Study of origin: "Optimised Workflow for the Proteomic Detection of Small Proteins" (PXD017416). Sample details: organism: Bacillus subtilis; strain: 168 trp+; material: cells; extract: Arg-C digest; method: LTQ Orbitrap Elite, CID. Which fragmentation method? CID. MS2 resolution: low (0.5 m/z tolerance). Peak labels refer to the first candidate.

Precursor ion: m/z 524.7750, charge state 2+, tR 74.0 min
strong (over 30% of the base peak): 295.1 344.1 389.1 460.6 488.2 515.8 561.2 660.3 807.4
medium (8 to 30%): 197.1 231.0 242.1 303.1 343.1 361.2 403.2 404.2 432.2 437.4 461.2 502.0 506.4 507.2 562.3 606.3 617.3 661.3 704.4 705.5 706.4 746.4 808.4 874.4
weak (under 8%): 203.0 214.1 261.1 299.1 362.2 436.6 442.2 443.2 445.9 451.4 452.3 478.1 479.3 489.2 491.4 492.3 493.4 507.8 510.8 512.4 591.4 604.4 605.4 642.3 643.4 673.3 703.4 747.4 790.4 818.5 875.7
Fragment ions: a(3) = 214.1, b(3) = 242.1, y(2) = 303.1, a(4) = 361.2, b(4) = 389.1, y(6)(2+) = 404.2, y(3) = 432.2, y(7)(2+) = 460.6, b(5) = 488.2, b(5) isotope = 489.2, precursor-18(2+) = 515.8, y(4) = 561.2, y(4) isotope = 562.3, b(6) = 617.3, y(5)-18 = 642.3, y(5) = 660.3, y(5) isotope = 661.3, b(7) = 746.4, b(7) isotope = 747.4, y(6)-17 = 790.4, y(6) = 807.4, y(6) isotope = 808.4, b(8) = 874.4
Sequence: GALFVEEQR, probability 0.99
Elemental formula: C46H73N13O15 | Calculated monoisotopic mass: 1047.5349 Da | Explained intensity: 69% | Precursor neutral mass: 1047.535 Da | Termini: one end was not made by the enzyme